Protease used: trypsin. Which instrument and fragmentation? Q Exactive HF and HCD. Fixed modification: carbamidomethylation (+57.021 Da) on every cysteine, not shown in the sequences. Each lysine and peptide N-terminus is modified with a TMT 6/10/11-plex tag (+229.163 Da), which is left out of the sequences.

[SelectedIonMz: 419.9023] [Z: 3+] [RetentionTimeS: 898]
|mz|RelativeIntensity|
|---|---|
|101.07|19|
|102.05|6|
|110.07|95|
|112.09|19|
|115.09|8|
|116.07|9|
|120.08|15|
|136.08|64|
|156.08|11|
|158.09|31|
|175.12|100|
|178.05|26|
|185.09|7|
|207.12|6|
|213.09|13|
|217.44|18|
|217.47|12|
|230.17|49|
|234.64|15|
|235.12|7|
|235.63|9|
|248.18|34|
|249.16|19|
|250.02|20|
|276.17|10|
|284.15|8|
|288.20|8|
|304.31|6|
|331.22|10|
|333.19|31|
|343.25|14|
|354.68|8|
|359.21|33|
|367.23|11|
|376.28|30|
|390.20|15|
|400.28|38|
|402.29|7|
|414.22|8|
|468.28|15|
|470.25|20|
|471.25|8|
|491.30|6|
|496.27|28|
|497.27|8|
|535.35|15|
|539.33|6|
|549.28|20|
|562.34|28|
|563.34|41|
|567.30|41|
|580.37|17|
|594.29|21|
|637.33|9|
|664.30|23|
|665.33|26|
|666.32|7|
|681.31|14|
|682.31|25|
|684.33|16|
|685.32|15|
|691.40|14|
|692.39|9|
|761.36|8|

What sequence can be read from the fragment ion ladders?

Charge 3+ and m/z 419.9023 put the neutral mass of the precursor at 1256.685 Da.

In the y series, reading runs from the C-terminus and begins at water plus a proton (19.018):
y1 175.12: +156.10 = R
y2 276.17: +101.05 = T
y3 333.19: +57.02 = G
y4 470.25: +137.06 = H
y5 567.30: +97.05 = P
Taking the last y ion from MH+ leaves 690.39 = residues left unassigned

b series from the N-terminal end, starting value H+ (1.007):
b1 343.25: +342.24 = L/I with the terminal +229.16
b2 400.28: +57.03 = G
b3 563.34: +163.06 = Y
b4 691.40: +128.06 = Q

For the matched peptide, IGYQPHGTR, the calculated mass is 1256.683 Da. The steps do not tell L from I, so the letters chosen there are not shown by the ladders.

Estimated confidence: 99%
Ions assigned:
101.07 → Q immonium
110.07 → H immonium
112.09 → R-NH3 immonium
136.08 → Y immonium
158.09 → y1-NH3
175.12 → y1
207.12 → int(PH-CO)
230.17 → intact tag
235.12 → int(PH)
235.63 → y4^2+
276.17 → y2
284.15 → y5^2+
333.19 → y3
343.25 → b1
400.28 → b2
414.22 → precursor-NH3^3+
470.25 → y4
535.35 → a3
563.34 → b3
567.30 → y5
691.40 → b4